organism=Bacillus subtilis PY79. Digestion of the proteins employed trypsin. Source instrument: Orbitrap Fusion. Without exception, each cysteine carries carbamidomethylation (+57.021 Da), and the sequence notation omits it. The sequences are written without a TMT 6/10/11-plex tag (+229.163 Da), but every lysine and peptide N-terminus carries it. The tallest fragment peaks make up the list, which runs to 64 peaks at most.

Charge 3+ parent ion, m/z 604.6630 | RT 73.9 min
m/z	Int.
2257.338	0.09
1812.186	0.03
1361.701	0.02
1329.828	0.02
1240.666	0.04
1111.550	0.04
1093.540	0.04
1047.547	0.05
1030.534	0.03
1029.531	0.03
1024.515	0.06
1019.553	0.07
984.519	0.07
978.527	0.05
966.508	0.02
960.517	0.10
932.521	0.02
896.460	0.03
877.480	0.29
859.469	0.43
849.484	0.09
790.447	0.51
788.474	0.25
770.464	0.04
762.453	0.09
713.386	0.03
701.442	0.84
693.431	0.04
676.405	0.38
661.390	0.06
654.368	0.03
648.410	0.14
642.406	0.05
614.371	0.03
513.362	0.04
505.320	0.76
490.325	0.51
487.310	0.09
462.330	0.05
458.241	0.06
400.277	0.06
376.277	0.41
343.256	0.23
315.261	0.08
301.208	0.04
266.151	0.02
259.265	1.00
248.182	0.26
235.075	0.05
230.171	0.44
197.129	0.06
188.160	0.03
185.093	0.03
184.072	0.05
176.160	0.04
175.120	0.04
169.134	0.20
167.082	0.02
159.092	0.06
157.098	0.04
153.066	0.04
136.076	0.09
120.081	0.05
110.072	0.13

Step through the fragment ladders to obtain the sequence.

The neutral mass of the precursor (m/z 604.6630, 3+) is 1810.967 Da.

The y ions, taken from the C-terminus, build up from water plus a proton (19.018):
y1 376.277: +357.259 = K(+229.16)
y2 505.320: +129.043 = E
y4 701.442: +196.122 = a gap that could be P + V
y5 788.474: +87.032 = S
Remaining mass between the last y ion and MH+: 1023.50 = an unresolved gap

b series, read from the N-terminus, beginning at a proton (1.007):
b1 343.256: +342.249 = L/I with the terminal +229.16
b2 490.325: +147.069 = F
b3 676.405: +186.080 = W
b4 790.447: +114.042 = N
b5 877.480: +87.033 = S
b6 1024.515: +147.035 = M(+15.99)
b7 1111.550: +87.035 = S

These singly charged ions give only part of the sequence: LFWNSM[+15.9949]S<196.122>EK. L = Leu or Ile.

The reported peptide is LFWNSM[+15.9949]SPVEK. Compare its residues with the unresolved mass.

Gap 196.122 -> PV (196.121)
Peptide mass: 1810.969 Da (calculated).

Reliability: confident, 99%
Fragment matches: {"701.442": "y_4", "505.320": "y_2", "790.447": "b_4", "490.325": "b_2", "230.171": "whole tag", "859.469": "b_5-H2O", "376.277": "y_1", "676.405": "b_3", "877.480": "b_5", "788.474": "y_5", "343.256": "b_1", "169.134": "internal-PV-CO", "648.410": "a_3", "960.517": "b_6-CH4SO", "487.310": "y_2-H2O", "849.484": "a_5", "762.453": "a_4", "315.261": "a_1", "159.092": "W immonium", "1024.515": "b_6", "197.129": "internal-PV", "120.081": "F immonium", "462.330": "a_2", "1047.547": "b_7-CH4SO", "235.075": "internal-SM[+15.9949]", "157.098": "internal-SP-CO", "770.464": "y_5-H2O", "1111.550": "b_7", "1093.540": "b_7-H2O", "185.093": "internal-SP", "167.082": "internal-SP-H2O"}